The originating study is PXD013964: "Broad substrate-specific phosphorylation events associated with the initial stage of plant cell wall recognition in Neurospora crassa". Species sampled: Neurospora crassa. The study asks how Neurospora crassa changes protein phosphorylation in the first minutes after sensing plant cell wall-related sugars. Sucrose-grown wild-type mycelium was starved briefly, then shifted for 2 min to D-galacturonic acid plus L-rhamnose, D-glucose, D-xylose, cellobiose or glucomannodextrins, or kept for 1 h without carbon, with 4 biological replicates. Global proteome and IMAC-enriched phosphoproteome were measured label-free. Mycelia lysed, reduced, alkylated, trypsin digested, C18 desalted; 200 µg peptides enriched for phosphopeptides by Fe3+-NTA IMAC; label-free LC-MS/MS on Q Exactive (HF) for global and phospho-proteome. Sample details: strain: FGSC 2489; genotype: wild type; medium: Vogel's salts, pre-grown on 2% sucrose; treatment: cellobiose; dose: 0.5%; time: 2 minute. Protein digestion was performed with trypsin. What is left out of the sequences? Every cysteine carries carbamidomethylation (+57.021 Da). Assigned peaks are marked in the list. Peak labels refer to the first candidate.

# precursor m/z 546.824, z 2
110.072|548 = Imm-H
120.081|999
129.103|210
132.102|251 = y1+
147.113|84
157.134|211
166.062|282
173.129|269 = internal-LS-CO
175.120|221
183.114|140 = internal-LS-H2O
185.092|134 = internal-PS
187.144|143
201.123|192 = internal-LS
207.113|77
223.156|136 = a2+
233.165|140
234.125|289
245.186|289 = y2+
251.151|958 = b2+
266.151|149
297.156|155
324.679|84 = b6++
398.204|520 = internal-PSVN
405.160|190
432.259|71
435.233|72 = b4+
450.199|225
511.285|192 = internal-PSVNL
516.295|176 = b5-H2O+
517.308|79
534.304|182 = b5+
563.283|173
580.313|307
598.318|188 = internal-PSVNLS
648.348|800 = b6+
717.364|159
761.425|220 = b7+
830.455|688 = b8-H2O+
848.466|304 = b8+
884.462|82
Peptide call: LHPSVNLSIL
Estimated confidence: high
Also possible: nothing close
Modified residues: none; Calculated mass: 1091.6339 Da; Share of listed intensity explained: 60%; From protein: NADP-specific glutamate dehydrogenase (gdh, P00369); Species: Neurospora crassa; Neutral mass: 1091.633 Da; Cleavage: one end was not made by the enzyme; Order not shown by the fragments: L1-H2, P3-S4